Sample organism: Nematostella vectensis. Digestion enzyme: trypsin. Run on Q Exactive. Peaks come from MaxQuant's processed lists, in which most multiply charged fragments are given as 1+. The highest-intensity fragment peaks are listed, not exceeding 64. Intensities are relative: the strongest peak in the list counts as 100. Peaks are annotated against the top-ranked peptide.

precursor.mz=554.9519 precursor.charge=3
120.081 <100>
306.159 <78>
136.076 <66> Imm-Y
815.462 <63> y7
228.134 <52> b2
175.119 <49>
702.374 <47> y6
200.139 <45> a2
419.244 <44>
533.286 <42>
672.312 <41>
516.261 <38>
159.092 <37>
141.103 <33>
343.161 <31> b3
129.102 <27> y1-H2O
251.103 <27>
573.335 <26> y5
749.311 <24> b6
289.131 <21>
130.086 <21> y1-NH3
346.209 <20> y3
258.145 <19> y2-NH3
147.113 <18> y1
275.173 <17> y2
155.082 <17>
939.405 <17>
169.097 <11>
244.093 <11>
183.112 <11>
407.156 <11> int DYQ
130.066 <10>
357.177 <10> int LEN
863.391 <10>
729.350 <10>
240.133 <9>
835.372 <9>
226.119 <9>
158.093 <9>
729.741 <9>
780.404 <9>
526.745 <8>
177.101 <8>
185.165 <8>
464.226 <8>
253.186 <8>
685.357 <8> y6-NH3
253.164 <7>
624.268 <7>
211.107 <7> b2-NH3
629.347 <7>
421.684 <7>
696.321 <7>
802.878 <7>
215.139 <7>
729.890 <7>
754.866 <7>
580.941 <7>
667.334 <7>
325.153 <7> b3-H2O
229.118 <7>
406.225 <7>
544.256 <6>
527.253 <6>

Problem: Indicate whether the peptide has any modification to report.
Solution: No, there is none to report.

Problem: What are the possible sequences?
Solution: NLDYQDVLENLAQK (99%)

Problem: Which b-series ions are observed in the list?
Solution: b2, b3 and b6.

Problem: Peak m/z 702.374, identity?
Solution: Assignment for m/z 702.374: y6, i.e. the last 6 residues (ENLAQK), charge 1+.